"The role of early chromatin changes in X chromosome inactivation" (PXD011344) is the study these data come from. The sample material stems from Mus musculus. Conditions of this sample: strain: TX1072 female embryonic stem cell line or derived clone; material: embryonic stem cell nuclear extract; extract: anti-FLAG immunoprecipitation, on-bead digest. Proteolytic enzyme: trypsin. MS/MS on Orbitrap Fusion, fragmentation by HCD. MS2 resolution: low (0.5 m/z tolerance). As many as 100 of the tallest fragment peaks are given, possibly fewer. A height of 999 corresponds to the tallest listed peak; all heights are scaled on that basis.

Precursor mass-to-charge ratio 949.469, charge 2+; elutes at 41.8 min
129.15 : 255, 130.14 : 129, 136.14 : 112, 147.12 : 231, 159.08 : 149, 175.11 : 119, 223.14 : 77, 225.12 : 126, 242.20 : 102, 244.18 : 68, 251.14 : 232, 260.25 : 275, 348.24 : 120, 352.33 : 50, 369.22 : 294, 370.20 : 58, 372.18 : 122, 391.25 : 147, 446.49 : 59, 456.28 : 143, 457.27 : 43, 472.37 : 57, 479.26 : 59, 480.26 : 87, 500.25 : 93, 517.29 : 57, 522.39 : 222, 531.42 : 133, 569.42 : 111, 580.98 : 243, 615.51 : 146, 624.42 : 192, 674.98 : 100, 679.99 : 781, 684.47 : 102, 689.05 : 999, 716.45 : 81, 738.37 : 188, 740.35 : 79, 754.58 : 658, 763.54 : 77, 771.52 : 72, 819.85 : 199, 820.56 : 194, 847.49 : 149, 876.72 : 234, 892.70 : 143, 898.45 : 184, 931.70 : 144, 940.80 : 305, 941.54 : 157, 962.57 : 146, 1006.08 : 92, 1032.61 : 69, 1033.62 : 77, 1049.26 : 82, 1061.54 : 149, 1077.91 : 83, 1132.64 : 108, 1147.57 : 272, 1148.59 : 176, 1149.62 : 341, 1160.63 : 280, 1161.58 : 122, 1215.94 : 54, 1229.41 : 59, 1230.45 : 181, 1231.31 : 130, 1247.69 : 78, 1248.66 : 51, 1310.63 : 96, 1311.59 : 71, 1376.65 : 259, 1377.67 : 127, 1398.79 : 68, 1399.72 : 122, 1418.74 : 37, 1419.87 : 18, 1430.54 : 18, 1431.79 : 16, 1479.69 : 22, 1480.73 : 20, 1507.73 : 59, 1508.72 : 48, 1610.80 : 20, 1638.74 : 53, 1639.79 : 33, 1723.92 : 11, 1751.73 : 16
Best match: LHNDRVYYVSEMMLK (99%)
Theoretical neutral mass: 1896.9226 Da
Bond coverage: 10 of 14
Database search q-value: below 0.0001
From protein: 60S ribosome subunit biogenesis protein NIP7 homolog (Nip7, Q9CXK8)
Protein's organism: Mus musculus
Observed mass: 1896.923 Da
Stretches of unproven order: L1-H2, N3-D4, R5-Y7
Peak assignments:
689.05  b11++
679.99  b11-H2O++
754.58  b12++
940.80  precursor-H2O++
1160.63  b9+
260.25  y2+
1376.65  b11+
129.15  y1-H2O+
580.98  b9++
251.14  b2+
147.12  y1+
522.39  y4+
819.85  b13++
624.42  b10++
738.37  y6+
898.45  b7+
1061.54  b8+
391.25  y3+
531.42  b8++
1377.67  b11+ isotope
1161.58  b9+ isotope
348.24  b3-NH3+
136.14  imm(Y)
1132.64  a9+
242.20  y2-H2O+
480.26  b4+
1247.69  b10+
1033.62  a8+
223.14  a2+
1507.73  b12+
1638.74  b13+
1248.66  b10+ isotope
1508.72  b12+ isotope
1418.74  y11+
1639.79  b13+ isotope
1479.69  a12+
1610.80  a13+
1419.87  y11+ isotope